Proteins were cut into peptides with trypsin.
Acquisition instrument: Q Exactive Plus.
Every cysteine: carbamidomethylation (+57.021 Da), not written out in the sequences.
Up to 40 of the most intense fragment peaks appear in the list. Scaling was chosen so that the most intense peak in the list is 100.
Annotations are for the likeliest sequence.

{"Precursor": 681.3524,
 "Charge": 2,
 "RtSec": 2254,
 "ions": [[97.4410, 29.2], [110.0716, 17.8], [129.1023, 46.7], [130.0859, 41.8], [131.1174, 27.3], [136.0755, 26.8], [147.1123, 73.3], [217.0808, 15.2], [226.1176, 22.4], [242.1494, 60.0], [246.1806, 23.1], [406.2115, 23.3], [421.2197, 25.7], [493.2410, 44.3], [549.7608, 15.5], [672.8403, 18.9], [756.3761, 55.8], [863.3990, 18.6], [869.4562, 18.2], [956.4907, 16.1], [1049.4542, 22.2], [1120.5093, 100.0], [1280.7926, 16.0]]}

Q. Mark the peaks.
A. 147.1123 -> y1, 246.1806 -> y2, 406.2115 -> y3, 493.2410 -> y4, 421.2197 -> b3, 756.3761 -> b6, 869.4562 -> b7, 956.4907 -> b8, 129.1023 -> y1-H2O, 130.0859 -> y1-NH3, 549.7608 -> b9-H2O++, 672.8403 -> prec-NH3++, 110.0716 -> imm H, 136.0755 -> imm Y

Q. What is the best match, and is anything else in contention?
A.
* YTRPTHLSCVK (prob. 99%)